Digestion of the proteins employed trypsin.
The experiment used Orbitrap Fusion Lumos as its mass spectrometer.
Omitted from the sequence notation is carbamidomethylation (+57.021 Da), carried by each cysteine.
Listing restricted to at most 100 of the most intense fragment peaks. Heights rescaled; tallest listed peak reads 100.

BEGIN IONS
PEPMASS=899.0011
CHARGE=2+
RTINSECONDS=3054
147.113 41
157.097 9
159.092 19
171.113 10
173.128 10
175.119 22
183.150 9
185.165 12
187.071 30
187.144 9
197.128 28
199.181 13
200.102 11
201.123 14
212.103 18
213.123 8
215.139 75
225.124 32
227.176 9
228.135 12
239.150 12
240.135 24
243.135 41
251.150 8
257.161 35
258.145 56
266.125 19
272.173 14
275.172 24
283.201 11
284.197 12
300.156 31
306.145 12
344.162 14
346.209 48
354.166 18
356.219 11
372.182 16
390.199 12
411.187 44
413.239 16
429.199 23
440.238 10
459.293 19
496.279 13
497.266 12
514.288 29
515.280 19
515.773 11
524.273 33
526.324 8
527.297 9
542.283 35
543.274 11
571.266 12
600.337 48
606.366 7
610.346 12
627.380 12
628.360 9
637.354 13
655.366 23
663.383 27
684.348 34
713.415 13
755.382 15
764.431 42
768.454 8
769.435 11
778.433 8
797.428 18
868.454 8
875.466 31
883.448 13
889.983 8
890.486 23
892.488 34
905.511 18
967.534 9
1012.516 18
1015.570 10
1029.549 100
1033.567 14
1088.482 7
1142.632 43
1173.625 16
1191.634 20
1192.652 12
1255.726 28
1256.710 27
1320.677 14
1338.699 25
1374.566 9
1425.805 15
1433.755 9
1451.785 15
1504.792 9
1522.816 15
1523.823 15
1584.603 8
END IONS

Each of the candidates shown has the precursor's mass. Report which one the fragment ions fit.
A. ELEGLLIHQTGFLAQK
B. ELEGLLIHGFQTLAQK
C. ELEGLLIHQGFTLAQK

A

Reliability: confident, 99%
Explained peaks:
* 147.11 = y1
* 275.17 = y2
* 346.21 = y3
* 459.29 = y4
* 606.37 = y5
* 663.38 = y6
* 764.43 = y7
* 892.49 = y8
* 1029.55 = y9
* 515.28 = y9 2+
* 1142.63 = y10
* 1255.73 = y11
* 628.36 = y11 2+
* 713.42 = y13 2+
* 243.14 = b2
* 372.18 = b3
* 429.20 = b4
* 542.28 = b5
* 655.37 = b6
* 768.45 = b7
* 905.51 = b8
* 1033.57 = b9
* 1191.63 = b11
* 1338.70 = b12
* 1451.79 = b13
* 1522.82 = b14
* 257.16 = y2-H2O
* 258.15 = y2-NH3
* 875.47 = y8-NH3
* 1012.52 = y9-NH3
* 225.12 = b2-H2O
* 354.17 = b3-H2O
* 411.19 = b4-H2O
* 524.27 = b5-H2O
* 637.35 = b6-H2O
* 1015.57 = b9-H2O
* 1173.63 = b11-H2O
* 215.14 = a2
* 514.29 = a5
* 890.49 = p-NH3 2+
* 171.11 = internal GL
* 187.07 = internal EG
* 199.18 = internal LL-CO
* 200.10 = internal AQ
* 227.18 = internal LL
* 251.15 = internal IH
* 266.13 = internal HQ
* 284.20 = internal GLL
* 300.16 = internal LEG
* 306.15 = internal TGF
* 413.24 = internal LEGL
* 1523.82 = b14 isotope